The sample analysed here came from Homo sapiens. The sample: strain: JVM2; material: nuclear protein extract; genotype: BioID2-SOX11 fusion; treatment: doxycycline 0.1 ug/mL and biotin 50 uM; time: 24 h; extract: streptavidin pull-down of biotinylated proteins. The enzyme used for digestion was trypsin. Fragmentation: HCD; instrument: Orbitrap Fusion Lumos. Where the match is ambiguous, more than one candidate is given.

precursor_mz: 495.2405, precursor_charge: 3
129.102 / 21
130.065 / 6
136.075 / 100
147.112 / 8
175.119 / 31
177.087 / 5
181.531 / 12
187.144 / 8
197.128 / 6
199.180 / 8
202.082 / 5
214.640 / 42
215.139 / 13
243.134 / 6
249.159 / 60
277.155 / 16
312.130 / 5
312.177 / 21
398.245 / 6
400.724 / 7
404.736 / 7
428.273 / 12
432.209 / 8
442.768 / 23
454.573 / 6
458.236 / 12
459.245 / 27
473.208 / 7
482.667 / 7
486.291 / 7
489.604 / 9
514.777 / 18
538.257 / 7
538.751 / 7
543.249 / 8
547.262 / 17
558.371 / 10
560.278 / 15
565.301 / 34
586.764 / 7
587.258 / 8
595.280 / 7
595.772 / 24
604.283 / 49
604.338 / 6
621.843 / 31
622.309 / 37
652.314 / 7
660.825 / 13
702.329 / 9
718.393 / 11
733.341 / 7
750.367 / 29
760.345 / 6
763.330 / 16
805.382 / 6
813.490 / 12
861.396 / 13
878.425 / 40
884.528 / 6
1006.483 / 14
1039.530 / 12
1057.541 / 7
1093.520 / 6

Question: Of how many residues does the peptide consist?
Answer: 11 residues long.

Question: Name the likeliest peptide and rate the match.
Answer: YLNSQQQYFHR
Confidence: 99%
Alternative assignments: nothing close

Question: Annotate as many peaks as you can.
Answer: 136.075 (immonium Y) | 175.119 (y1) | 202.082 (internal NS) | 249.159 (a2) | 277.155 (b2) | 312.177 (y2) | 459.245 (y3) | 538.257 (y8-H2O^2) | 538.751 (y8-NH3^2) | 547.262 (y8^2) | 595.280 (y9-H2O^2) | 595.772 (y9-NH3^2) | 604.283 (y9^2) | 622.309 (y4) | 652.314 (y10-NH3^2) | 660.825 (y10^2) | 733.341 (y5-NH3) | 750.367 (y5) | 861.396 (y6-NH3) | 878.425 (y6) | 1006.483 (y7) | 1093.520 (y8)

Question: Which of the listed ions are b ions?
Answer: b2.